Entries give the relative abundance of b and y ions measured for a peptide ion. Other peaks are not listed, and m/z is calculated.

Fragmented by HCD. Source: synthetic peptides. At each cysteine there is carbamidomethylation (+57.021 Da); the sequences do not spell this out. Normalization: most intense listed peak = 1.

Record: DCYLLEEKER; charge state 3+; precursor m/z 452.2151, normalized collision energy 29
175.119:0.14 = y1 | 216.632:0.02 = y3++ | 276.065:0.40 = b2 | 281.153:0.09 = y4++ | 304.162:0.10 = y2 |
345.674:0.14 = y5++ | 402.217:0.93 = y6++ | 432.257:0.18 = y3 | 439.128:0.08 = b3 | 458.759:0.99 = y7++ |
540.290:1.00 = y8++ | 552.212:0.03 = b4 | 561.299:0.42 = y4 | 620.306:0.10 = y9++ | 690.342:0.82 = y5 |
803.426:0.96 = y6 | 916.510:0.15 = y7

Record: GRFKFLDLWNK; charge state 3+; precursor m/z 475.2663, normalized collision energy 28
147.113:0.27 = y1 | 214.130:0.09 = b2 | 261.156:0.36 = y2 | 318.684:0.36 = b5++ | 375.227:0.36 = b6++ |
432.740:0.36 = b7++ | 447.235:0.36 = y3 | 489.293:0.77 = b4 | 560.319:0.55 = y4 | 582.322:0.18 = b9++ |
636.362:0.32 = b5 | 639.343:0.18 = b10++ | 675.346:1.00 = y5 | 749.446:0.09 = b6 | 788.430:0.36 = y6 |
864.473:0.23 = b7 | 935.499:0.05 = y7 | 977.557:0.14 = b8

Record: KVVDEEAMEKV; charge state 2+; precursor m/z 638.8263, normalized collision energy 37
228.171:0.25 = b2 | 246.181:1.00 = y2 | 327.239:0.10 = b3 | 375.224:0.30 = y3 | 442.266:0.20 = b4 |
506.264:0.20 = y4 | 577.301:0.15 = y5 | 700.351:0.25 = b6 | 771.388:0.50 = b7 | 835.387:0.10 = y7 |
902.429:0.15 = b8 | 950.414:0.40 = y8 | 1031.471:0.30 = b9 | 1049.482:0.60 = y9 | 1148.550:0.15 = y10

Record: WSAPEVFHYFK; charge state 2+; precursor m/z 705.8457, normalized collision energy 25
147.113:0.06 = y1 | 274.119:0.20 = b2 | 294.181:0.08 = y2 | 345.156:0.11 = b3 | 457.245:0.08 = y3 |
485.245:0.01 = y7++ | 533.771:0.59 = y8++ | 569.290:0.63 = y9++ | 594.303:0.10 = y4 | 612.806:0.11 = y10++ |
670.320:0.02 = b6 | 741.372:0.14 = y5 | 817.388:0.01 = b7 | 840.440:0.09 = y6 | 954.447:0.03 = b8 |
969.483:0.07 = y7 | 1066.536:1.00 = y8 | 1117.510:0.04 = b9 | 1137.573:0.30 = y9 | 1224.605:0.20 = y10 |
1264.579:0.03 = b10

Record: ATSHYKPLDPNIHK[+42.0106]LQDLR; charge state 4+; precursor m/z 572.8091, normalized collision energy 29
173.092:0.11 = b2 | 175.119:0.06 = y1 | 288.203:1.00 = y2 | 393.201:0.02 = b7++ | 397.183:0.08 = b4 |
403.230:0.03 = y3 | 407.743:0.02 = y6++ | 425.910:0.09 = y10+++ | 449.743:0.06 = b8++ | 476.272:0.07 = y7++ |
507.256:0.25 = b9++ | 531.289:0.14 = y4 | 532.814:0.02 = y8++ | 534.298:0.10 = y13+++ | 548.955:0.13 = b14+++ |
555.783:0.02 = b10++ | 560.246:0.09 = b5 | 589.836:0.05 = y9++ | 612.804:0.07 = b11++ | 638.362:0.86 = y10++ |
644.373:0.20 = y5 | 667.678:0.24 = b17+++ | 669.346:0.06 = b12++ | 677.037:0.07 = y16+++ | 688.341:0.08 = b6 |
695.875:0.14 = y11++ | 706.048:0.18 = y17+++ | 737.875:0.10 = b13++ | 739.731:0.06 = y18+++ | 752.418:0.05 = y12++ |
800.944:0.34 = y13++ | 814.478:0.19 = y6 | 822.928:0.03 = b14++ | 951.537:0.13 = y7 | 1013.505:0.05 = b9

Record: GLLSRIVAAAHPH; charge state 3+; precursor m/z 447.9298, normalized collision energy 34
156.077:0.31 = y1 | 171.113:0.19 = b2 | 195.598:0.02 = y3++ | 231.116:0.02 = y4++ | 253.130:1.00 = y2 |
264.169:0.02 = b5++ | 266.635:0.03 = y5++ | 284.197:0.02 = b3 | 302.154:0.02 = y6++ | 390.188:0.04 = y3 |
461.226:0.04 = y4 | 486.280:0.01 = y9++ | 527.330:0.19 = b5 | 529.796:0.21 = y10++ | 532.263:0.07 = y5 |
586.338:0.37 = y11++ | 603.300:0.13 = y6 | 640.414:0.12 = b6 | 702.368:0.02 = y7 | 739.482:0.03 = b7 |
810.520:0.02 = b8 | 815.452:0.01 = y8 | 952.594:0.01 = b10

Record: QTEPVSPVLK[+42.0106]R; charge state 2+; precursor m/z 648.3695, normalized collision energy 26
175.119:0.05 = y1 | 230.114:0.25 = b2 | 327.719:0.03 = y5++ | 345.224:0.04 = y2 | 359.156:0.17 = b3 |
371.235:0.04 = y6++ | 458.309:0.07 = y3 | 469.295:0.45 = y8++ | 533.816:0.03 = y9++ | 555.277:0.03 = b5 |
557.377:0.02 = y4 | 642.309:0.03 = b6 | 654.430:0.57 = y5 | 741.462:0.65 = y6 | 840.530:0.08 = y7 |
937.583:1.00 = y8 | 1066.625:0.20 = y9 | 1167.673:0.03 = y10

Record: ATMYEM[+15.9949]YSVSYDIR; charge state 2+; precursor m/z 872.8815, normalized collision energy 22
173.092:0.06 = b2 | 175.119:0.17 = y1 | 288.203:0.36 = y2 | 304.133:0.13 = b3 | 403.230:0.26 = y3 |
467.196:0.14 = b4 | 566.293:0.22 = y4 | 596.238:0.17 = b5 | 639.787:0.06 = y10++ | 653.325:1.00 = y5 |
721.319:0.42 = y11++ | 743.274:0.12 = b6 | 752.394:0.34 = y6 | 786.839:0.43 = y12++ | 837.363:0.08 = y13++ |
839.426:0.62 = y7 | 906.337:0.28 = b7 | 993.369:0.10 = b8 | 1002.489:0.45 = y8 | 1092.438:0.15 = b9 |
1149.525:0.49 = y9 | 1179.470:0.09 = b10 | 1278.567:0.49 = y10 | 1441.630:0.23 = y11

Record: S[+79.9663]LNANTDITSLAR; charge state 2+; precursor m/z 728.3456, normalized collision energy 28
175.119:0.08 = y1 | 246.156:0.12 = y2 | 281.090:0.09 = b2 | 359.240:0.08 = y3 | 395.133:0.19 = b3 |
446.272:0.18 = y4 | 466.170:0.08 = b4 | 547.320:0.47 = y5 | 588.304:0.07 = y11++ | 644.846:0.02 = y12++ |
660.404:0.27 = y6 | 775.431:0.40 = y7 | 876.479:0.66 = y8 | 990.521:0.95 = y9 | 1061.559:1.00 = y10 |
1175.601:0.21 = y11